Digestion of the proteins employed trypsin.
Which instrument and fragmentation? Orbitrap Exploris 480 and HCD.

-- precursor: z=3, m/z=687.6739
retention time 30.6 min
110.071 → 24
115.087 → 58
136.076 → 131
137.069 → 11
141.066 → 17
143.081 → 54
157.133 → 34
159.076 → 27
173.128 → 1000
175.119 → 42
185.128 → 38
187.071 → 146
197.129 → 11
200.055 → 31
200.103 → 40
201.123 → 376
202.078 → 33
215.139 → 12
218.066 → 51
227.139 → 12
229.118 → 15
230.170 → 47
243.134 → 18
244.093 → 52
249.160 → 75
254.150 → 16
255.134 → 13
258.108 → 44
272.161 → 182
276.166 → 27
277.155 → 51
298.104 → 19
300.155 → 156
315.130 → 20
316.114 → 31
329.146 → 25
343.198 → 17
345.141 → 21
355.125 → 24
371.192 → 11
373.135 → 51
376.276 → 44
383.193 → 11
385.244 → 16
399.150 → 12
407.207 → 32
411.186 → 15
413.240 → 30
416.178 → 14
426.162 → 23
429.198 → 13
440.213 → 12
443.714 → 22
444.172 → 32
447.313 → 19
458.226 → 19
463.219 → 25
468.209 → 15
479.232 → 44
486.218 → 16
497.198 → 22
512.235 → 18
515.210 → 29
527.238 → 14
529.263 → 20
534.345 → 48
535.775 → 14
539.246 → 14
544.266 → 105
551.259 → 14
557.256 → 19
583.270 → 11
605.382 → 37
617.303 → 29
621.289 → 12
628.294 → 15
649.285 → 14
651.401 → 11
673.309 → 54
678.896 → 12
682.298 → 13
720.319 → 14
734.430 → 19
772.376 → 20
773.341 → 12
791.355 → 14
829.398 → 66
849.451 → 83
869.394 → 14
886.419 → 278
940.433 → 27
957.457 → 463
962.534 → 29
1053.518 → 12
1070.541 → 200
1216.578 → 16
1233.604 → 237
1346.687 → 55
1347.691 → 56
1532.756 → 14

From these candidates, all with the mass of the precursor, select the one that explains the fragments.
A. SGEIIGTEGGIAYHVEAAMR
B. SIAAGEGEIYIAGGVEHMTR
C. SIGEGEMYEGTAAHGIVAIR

B, namely SIAAGEGEIYIAGGVEHMTR. Number of matched b and y ions: 2 for A, 21 for B and 2 for C.

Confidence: 99%
Ions assigned:
| m/z | ion |
|---|---|
| 110.071 | imm H |
| 115.087 | internal AA-CO |
| 136.076 | imm Y |
| 143.081 | internal AA |
| 157.133 | internal IA-CO |
| 159.076 | internal GE-CO |
| 173.128 | a2 |
| 175.119 | y1 |
| 185.128 | internal IA |
| 187.071 | internal GE |
| 200.103 | internal AAG |
| 201.123 | b2 |
| 215.139 | internal EI-CO |
| 229.118 | internal VE |
| 243.134 | internal EI |
| 244.093 | internal GEG |
| 249.160 | internal IY-CO |
| 254.150 | b3-H2O |
| 258.108 | internal AGE |
| 272.161 | b3 |
| 276.166 | y2 |
| 277.155 | internal IY |
| 298.104 | internal EGE-H2O |
| 300.155 | internal GEI |
| 315.130 | internal AGEG |
| 316.114 | internal EGE |
| 329.146 | internal AAGE |
| 343.198 | b4 |
| 373.135 | internal GEGE |
| 407.207 | y3 |
| 429.198 | internal EGEI |
| 443.714 | y8++ |
| 463.219 | internal GEIY |
| 479.232 | y9++ |
| 527.238 | y4-NH3 |
| 529.263 | b6 |
| 535.775 | y10++ |
| 544.266 | y4 |
| 617.303 | y11++ |
| 673.309 | y5 |
| 772.376 | y6 |
| 829.398 | y7 |
| 869.394 | y8-NH3 |
| 886.419 | y8 |
| 940.433 | y9-NH3 |
| 957.457 | y9 |
| 1053.518 | y10-NH3 |
| 1070.541 | y10 |
| 1216.578 | y11-NH3 |
| 1233.604 | y11 |
| 1346.687 | y12 |
| 1347.691 | y12 M+1 |
| 1532.756 | y14 |